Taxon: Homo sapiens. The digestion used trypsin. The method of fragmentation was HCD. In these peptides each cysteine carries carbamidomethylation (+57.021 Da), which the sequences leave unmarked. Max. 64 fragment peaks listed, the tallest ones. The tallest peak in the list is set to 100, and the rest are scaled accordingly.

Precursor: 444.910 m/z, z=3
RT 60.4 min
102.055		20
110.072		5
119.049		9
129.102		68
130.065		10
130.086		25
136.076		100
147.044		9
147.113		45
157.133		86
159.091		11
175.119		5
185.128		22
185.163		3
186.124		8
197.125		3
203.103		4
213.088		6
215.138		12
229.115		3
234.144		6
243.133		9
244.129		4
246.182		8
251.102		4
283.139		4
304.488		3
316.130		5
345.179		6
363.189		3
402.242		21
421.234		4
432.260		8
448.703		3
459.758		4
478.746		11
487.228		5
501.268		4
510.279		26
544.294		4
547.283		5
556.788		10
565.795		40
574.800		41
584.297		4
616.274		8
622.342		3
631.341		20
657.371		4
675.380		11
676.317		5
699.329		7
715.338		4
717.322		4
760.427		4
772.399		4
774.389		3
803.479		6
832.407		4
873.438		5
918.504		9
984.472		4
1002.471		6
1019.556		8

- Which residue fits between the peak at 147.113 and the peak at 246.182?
  Taking the difference yields 99.069, in agreement with valine (V), residue mass 99.068.

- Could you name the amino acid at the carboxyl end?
  It is lysine (K).

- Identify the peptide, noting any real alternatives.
  ALETDKKDWVK, very high, 99%

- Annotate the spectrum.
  [(102.055, "imm. E"), (129.102, "y(1)-H2O"), (130.086, "y(1)-NH3"), (147.113, "y(1)"), (157.133, "a(2)"), (159.091, "imm. W"), (185.128, "b(2)"), (215.138, "LE-CO internal"), (243.133, "LE internal"), (244.129, "DK internal"), (246.182, "y(2)"), (345.179, "TDK internal"), (402.242, "y(6)++"), (421.234, "y(10)+++"), (432.260, "y(3)"), (459.758, "y(7)++"), (501.268, "y(8)-H2O++"), (510.279, "y(8)++"), (547.283, "y(4)"), (565.795, "y(9)-H2O++"), (574.800, "y(9)++"), (622.342, "y(10)-H2O++"), (631.341, "y(10)++"), (657.371, "y(5)-H2O"), (675.380, "y(5)"), (803.479, "y(6)"), (918.504, "y(7)"), (1019.556, "y(8)")]